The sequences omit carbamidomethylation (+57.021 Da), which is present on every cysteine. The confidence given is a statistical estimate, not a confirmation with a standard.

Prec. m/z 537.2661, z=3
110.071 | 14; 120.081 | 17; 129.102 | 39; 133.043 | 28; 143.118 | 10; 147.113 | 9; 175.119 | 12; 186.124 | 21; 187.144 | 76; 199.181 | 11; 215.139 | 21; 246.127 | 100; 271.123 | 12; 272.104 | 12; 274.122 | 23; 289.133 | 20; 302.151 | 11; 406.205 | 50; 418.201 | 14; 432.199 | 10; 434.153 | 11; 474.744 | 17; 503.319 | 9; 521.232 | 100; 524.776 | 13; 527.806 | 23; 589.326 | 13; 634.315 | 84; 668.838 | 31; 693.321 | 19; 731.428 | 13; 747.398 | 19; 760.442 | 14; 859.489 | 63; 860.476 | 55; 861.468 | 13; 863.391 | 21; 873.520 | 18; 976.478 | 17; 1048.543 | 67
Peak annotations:
- y1 +R, 175.12
- y4 +SSG, 406.21
- y5 +D, 521.23
- y6 +L, 634.32
- y7 +L, 747.40
- y10 +PGF, 1048.54
- y10++, 524.78
- y12++ +CK, 668.84
- b2 +CI, 274.12
- b3 +C, 434.15
- b7, 863.39
- b7++, 432.20
- b8 +L, 976.48
- a1, 133.04
- a2, 246.13
- CK internal, 289.13
- PGF internal, 302.15
- immonium F, 120.08
ID: CICKPGFLLDSSGR [99%]
Chemical formula: C68H112N20O21S2; Theoretical neutral mass: 1608.7752 Da; Neutral mass: 1608.776 Da

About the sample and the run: Derived from Scophthalmus maximus. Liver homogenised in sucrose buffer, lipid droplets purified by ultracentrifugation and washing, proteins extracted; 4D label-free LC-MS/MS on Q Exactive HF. Recorded for this sample: material: liver lipid droplets; time: 48 hours post-injection; treatment: PBS injection (control). The digesting enzyme was trypsin. The measurements used Q Exactive HF as the mass spectrometer and HCD for fragmentation.